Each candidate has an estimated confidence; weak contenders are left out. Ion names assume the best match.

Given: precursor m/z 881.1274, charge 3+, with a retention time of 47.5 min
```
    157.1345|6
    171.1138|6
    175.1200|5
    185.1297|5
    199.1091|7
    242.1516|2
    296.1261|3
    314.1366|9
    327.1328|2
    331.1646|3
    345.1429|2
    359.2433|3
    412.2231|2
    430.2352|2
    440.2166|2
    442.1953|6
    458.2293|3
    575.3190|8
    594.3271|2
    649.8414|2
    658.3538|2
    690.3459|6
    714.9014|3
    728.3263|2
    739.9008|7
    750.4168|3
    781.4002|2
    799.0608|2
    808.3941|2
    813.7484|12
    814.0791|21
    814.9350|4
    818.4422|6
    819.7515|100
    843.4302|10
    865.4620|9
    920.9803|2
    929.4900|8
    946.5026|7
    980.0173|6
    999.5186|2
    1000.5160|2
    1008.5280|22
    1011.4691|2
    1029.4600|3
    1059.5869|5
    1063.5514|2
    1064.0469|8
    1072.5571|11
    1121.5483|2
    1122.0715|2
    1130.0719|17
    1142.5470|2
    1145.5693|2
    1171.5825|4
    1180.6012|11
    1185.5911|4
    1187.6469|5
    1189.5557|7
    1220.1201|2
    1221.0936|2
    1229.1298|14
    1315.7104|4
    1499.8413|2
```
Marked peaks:
| m/z | ion |
|---|---|
| 819.7515 | y22 3+ |
| 1008.5280 | y18 2+ |
| 1130.0719 | y20 2+ |
| 1229.1298 | y22 2+ |
| 1072.5571 | y19 2+ |
| 1180.6012 | y21 2+ |
| 843.4302 | y23 3+ |
| 314.1366 | int(PTD) |
| 865.4620 | y15 2+ |
| 929.4900 | y16 2+ |
| 1064.0469 | y19-NH3 2+ |
| 575.3190 | y5 |
| 946.5026 | y8 |
| 199.1091 | int(PT) |
| 690.3459 | y6 |
| 442.1953 | int(PTDQ) |
| 157.1345 | a2 |
| 818.4422 | y7 |
| 171.1138 | int(PT-CO) |
| 980.0173 | y17 2+ |
| 185.1297 | b2 |
| 1059.5869 | y9 |
| 175.1200 | y1 |
| 1187.6469 | y10 |
| 814.9350 | y14 2+ |
| 1315.7104 | y11 |
| 1171.5825 | y21-H2O 2+ |
| 750.4168 | y13 2+ |
| 359.2433 | y3 |
| 296.1261 | int(PTD-H2O) |
| 714.9014 | y12 2+ |
| 331.1646 | int(TQT) |
| 920.9803 | y16-NH3 2+ |
| 1121.5483 | y20-NH3 2+ |
| 999.5186 | y18-H2O 2+ |
| 327.1328 | int(TDQ-H2O) |
| 658.3538 | y11 2+ |
| 242.1516 | int(LQ) |
| 1220.1201 | y22-H2O 2+ |
| 649.8414 | y11-NH3 2+ |
| 1142.5470 | b11 |
| 1499.8413 | y13 |
| 1063.5514 | y19-H2O 2+ |
| 594.3271 | y10 2+ |
| 345.1429 | int(TDQ) |
Candidate: IAPTDQGTQTEALQQLQKDSEAIR
Est. probability: 99%
Modifications: none
Mass error: +9.4 ppm
Intensity explained: 81%
Backbone bonds with an ion: 21 of 23
From protein: 55 kDa erythrocyte membrane protein (MPP1, Q00013)
Residues: 400-423
Observed mass: 2640.360 Da
Order not fixed by the main ion series: S20-E21, A22-I23

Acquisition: Derived from Homo sapiens. Fragmented by HCD.